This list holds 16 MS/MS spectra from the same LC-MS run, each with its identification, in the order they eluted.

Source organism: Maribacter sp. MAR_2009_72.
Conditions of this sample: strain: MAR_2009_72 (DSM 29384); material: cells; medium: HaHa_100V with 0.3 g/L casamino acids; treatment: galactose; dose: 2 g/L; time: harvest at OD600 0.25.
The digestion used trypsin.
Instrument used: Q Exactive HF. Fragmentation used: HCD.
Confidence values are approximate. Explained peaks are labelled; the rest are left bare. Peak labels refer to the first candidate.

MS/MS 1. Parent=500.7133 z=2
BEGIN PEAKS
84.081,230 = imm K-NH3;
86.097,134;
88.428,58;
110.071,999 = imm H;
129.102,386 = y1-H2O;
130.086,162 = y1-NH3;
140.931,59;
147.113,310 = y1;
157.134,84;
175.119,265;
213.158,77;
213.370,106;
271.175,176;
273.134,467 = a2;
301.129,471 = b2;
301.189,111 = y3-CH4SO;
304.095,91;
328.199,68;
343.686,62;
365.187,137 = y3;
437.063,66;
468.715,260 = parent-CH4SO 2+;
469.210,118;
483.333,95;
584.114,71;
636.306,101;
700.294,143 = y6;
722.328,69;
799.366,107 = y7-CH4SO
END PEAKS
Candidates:
1. HYYGDAM[Oxidation]K - 0.90

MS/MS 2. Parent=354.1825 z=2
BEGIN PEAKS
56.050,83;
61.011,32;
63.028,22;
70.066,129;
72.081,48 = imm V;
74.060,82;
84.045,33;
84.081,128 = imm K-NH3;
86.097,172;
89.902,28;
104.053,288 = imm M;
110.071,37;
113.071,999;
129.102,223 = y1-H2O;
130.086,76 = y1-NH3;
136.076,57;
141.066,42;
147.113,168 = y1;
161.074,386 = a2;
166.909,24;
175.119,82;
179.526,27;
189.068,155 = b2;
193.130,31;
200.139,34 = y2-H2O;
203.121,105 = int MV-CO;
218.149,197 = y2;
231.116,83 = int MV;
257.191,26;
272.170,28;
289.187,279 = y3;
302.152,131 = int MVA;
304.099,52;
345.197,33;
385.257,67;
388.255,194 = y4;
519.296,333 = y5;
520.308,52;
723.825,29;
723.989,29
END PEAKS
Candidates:
1. GMMVAAK - 0.99

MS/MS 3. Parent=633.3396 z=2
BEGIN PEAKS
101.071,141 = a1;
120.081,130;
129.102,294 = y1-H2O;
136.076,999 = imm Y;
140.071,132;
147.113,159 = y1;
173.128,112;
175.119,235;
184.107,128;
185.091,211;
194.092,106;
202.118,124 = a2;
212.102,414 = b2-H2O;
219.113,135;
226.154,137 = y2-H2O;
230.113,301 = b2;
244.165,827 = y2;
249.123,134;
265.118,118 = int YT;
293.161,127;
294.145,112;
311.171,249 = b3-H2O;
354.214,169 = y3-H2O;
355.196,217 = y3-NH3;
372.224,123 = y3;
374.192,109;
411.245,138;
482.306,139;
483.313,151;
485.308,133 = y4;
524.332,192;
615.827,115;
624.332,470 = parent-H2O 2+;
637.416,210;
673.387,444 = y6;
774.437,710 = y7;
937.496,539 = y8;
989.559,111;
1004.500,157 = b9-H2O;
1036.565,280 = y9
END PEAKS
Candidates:
1. QTVYTSTIQPK - 0.99

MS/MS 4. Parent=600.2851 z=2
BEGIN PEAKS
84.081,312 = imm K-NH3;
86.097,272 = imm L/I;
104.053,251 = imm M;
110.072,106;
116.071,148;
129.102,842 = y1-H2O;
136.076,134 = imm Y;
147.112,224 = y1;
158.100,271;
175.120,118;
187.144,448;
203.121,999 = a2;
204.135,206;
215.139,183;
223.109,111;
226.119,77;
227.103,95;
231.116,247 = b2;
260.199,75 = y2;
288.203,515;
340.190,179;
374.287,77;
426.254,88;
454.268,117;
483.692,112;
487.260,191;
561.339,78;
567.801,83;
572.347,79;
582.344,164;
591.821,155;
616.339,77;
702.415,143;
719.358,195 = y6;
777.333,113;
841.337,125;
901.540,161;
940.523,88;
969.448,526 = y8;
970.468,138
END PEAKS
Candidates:
1. MVSYSDEQIK - 0.90

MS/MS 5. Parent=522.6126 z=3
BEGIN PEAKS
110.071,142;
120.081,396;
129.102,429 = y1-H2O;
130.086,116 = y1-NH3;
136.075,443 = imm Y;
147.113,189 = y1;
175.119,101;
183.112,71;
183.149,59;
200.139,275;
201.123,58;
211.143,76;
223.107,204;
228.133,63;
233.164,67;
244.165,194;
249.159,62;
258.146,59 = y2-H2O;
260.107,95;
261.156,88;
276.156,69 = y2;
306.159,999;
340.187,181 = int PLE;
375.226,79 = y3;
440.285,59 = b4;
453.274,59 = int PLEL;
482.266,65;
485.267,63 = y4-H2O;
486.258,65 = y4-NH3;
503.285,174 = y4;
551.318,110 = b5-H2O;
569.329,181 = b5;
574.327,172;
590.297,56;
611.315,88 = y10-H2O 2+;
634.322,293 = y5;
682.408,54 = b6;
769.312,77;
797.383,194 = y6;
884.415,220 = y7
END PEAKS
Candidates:
1. KTPLELSYMQVEK - 0.99

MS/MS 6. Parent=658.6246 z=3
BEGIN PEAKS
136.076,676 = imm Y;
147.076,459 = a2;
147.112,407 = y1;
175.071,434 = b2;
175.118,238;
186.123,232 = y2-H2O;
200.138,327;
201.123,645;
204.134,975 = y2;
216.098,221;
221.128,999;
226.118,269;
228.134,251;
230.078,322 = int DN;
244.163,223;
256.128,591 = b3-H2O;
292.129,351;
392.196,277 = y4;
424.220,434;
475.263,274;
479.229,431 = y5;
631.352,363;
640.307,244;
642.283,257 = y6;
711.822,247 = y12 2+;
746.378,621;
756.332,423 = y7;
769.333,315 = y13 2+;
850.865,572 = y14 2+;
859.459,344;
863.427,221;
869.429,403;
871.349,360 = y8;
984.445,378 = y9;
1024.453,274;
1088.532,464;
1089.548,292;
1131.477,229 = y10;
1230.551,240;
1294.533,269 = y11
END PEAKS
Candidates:
1. SSVYDKYM[Oxidation]LDNYSGMGK - 0.99

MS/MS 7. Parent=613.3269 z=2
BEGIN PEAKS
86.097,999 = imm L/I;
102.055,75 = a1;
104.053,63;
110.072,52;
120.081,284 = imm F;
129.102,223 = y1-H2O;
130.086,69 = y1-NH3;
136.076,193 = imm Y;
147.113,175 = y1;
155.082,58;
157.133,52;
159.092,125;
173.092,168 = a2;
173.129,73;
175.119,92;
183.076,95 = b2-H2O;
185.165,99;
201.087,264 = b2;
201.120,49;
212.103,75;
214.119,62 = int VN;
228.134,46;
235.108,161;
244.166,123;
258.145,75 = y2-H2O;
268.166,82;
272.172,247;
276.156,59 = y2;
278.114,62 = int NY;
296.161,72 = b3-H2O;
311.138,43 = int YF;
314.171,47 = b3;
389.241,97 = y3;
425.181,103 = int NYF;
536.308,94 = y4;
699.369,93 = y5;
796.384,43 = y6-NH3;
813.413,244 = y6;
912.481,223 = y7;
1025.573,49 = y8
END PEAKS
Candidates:
1. EAIVNYFLEK - 0.99

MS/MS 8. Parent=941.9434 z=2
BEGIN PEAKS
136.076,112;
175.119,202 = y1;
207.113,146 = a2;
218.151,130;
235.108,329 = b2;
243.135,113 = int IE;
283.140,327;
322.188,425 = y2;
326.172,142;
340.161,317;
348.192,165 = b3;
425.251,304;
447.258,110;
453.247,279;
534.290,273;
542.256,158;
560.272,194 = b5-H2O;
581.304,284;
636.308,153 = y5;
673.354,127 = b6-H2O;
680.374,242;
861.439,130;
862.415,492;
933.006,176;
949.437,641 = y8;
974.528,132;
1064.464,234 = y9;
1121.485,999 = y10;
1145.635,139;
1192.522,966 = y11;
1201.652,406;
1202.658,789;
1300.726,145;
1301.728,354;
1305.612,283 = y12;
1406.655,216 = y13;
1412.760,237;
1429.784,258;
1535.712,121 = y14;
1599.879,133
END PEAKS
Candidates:
1. SFIETLAGDSPEAQDFR - 0.99

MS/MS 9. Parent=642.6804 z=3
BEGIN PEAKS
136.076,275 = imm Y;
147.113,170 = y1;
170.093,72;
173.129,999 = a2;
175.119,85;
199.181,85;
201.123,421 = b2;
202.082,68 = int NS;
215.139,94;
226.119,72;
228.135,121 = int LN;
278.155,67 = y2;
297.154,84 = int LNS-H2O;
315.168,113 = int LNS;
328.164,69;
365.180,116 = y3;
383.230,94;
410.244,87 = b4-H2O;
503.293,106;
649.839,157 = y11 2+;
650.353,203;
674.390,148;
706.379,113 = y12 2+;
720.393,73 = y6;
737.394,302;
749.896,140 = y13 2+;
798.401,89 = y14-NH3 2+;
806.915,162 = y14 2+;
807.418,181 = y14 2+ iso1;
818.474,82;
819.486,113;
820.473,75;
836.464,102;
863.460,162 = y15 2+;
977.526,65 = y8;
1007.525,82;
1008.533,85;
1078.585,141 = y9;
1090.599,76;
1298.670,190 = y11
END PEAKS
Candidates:
1. SLLNSLGYTEKELLSMK - 0.99

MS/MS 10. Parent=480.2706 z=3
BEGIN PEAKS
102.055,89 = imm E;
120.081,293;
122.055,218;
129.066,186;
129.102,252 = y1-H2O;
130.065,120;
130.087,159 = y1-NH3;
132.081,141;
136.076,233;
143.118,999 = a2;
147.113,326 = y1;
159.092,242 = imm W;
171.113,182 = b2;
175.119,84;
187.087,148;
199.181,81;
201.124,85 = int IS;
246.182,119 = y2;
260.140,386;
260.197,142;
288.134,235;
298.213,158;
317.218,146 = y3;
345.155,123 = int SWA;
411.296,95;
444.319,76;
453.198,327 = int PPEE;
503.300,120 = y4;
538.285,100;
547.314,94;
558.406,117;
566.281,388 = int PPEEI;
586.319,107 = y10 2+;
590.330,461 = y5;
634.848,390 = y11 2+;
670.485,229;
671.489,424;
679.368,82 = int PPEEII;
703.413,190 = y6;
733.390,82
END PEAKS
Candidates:
1. GIPPEEIISWAVK - 0.99

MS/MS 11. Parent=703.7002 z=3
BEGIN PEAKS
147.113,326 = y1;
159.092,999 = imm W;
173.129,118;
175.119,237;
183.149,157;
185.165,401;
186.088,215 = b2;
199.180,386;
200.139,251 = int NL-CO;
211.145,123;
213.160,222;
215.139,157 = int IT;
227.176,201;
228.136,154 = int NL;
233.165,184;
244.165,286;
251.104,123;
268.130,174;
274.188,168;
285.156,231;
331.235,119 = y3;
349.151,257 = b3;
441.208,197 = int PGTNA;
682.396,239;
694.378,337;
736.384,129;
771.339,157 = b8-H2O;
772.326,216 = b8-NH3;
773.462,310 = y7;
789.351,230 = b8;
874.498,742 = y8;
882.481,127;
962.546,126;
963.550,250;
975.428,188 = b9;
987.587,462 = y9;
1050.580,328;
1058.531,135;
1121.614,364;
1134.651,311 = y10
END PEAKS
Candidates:
1. QGYPGTNAWFITSNLQALK - 0.99

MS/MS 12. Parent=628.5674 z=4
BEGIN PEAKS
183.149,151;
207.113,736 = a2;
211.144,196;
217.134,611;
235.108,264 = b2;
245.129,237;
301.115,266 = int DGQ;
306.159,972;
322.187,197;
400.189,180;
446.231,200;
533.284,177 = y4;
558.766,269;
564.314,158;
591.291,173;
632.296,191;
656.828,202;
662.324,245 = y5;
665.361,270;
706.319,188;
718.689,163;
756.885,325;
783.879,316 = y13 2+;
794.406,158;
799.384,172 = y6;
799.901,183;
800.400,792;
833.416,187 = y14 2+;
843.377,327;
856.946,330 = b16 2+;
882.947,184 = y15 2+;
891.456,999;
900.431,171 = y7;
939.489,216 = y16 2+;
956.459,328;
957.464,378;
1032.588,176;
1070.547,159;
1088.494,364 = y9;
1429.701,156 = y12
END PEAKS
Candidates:
1. YADGQVLVVHDLLGMTHEFNPR - 0.99
Further peaks fit a co-eluting peptide: IPFPLMHIDTGHNFPETIEFR, charge 4, m/z 628.57; its peaks: b2 211.14, y2 322.19, y4 564.31, y5 665.36, y6 794.41, y7 891.46

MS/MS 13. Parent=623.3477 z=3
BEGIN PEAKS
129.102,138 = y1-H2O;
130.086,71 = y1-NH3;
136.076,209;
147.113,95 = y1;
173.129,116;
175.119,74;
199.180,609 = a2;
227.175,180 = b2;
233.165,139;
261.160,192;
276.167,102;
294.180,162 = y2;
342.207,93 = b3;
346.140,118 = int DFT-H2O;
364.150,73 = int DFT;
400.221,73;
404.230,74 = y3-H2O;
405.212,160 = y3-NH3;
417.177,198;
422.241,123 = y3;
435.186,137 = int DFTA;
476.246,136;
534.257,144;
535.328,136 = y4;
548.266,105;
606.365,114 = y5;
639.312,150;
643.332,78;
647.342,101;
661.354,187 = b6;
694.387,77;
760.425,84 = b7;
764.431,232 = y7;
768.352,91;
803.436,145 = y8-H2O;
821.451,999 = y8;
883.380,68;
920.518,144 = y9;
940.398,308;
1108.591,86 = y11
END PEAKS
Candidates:
1. LIDFTAVSTVGGTALQFK - 0.90

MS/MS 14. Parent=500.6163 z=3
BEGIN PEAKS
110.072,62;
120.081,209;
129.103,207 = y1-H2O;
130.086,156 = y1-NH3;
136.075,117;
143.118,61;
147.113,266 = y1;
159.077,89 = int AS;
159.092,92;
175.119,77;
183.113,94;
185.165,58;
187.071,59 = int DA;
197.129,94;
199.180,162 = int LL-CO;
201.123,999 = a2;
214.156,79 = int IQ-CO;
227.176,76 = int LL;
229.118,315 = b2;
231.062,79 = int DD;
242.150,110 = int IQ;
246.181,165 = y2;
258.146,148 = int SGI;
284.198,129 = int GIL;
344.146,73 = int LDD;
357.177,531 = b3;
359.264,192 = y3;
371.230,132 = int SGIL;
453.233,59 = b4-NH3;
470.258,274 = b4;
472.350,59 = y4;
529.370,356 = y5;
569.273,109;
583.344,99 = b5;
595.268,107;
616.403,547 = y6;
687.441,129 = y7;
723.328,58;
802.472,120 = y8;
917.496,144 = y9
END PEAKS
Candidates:
1. DIQLLDDASGILVK - 0.99

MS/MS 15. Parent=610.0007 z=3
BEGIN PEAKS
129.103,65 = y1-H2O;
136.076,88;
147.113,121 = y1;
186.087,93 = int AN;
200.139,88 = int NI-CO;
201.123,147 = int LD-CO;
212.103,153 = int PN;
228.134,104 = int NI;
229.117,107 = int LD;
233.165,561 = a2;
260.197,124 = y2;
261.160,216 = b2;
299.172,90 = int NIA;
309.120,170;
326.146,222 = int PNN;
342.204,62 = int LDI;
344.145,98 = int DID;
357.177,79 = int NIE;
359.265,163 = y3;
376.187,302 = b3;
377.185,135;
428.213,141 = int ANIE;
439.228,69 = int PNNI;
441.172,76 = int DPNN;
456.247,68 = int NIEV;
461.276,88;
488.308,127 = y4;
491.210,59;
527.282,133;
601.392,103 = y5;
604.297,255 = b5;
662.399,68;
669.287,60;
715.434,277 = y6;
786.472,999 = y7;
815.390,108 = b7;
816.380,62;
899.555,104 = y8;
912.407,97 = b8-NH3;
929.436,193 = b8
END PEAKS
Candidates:
1. FLDIDPNNIANIEVLK - 0.99

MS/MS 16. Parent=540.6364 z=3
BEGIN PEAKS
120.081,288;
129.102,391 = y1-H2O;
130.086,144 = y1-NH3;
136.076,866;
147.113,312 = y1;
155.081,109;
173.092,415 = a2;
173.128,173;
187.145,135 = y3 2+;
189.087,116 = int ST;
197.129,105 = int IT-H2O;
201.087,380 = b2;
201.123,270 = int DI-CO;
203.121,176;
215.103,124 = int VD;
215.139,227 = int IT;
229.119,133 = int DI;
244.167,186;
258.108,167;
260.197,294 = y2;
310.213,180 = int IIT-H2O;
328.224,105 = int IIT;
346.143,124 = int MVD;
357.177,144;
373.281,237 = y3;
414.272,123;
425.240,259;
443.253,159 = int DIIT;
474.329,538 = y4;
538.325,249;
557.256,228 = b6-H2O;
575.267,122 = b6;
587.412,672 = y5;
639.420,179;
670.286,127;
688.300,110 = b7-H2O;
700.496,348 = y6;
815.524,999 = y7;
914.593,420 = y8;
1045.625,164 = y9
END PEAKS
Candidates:
1. AESTSVMVDIITILK - 0.99